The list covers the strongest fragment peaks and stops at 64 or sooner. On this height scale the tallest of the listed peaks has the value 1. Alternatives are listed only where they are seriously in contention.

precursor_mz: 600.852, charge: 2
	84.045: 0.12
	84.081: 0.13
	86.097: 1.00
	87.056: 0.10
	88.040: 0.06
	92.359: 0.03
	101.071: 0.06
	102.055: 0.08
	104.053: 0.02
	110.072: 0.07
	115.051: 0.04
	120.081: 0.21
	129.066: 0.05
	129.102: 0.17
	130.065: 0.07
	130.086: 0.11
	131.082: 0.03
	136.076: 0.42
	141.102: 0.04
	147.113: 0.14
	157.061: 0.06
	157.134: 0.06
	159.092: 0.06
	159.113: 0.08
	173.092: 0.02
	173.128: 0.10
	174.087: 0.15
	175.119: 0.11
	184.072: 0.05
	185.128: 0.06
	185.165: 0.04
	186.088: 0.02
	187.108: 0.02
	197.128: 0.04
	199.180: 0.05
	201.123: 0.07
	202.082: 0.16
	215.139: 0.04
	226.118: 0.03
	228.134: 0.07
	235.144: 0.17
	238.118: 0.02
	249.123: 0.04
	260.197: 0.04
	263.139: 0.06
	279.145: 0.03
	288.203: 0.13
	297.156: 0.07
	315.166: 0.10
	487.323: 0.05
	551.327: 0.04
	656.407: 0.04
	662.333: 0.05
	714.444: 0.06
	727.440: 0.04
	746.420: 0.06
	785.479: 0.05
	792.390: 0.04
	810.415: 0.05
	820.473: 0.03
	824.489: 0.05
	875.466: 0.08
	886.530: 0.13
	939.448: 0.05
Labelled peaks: 147.113 (y1 +K); 260.197 (y2 +I); 487.323 (y4 +NL); 714.444 (y6 +NL); 785.479 (y7 +A); 886.530 (y8 +T); 202.082 (b2 +NS); 315.166 (b3 +L); 129.102 (y1-H2O); 130.086 (y1-NH3); 184.072 (b2-H2O); 297.156 (b3-H2O); 810.415 (b8-H2O); 87.056 (a1); 174.087 (a2); 84.081 (imm. K-NH3); 86.097 (imm. L/I)
Call: NSLTANLNLIK
Confidence: confident
Modified residues: none
Monoisotopic mass: 1199.6874 Da
Matched intensity: 45%
Precursor neutral mass: 1199.689 Da
Order taken from the database: N1-S2, N6-L7, N8-L9

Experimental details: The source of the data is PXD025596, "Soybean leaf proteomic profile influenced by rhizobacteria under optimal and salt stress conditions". The sample is from Glycine max. Sample details: material: leaf; setting: growth chamber, vermiculite; time: 28 days after planting. Digest: trypsin. Spectra were acquired on Q Exactive HF.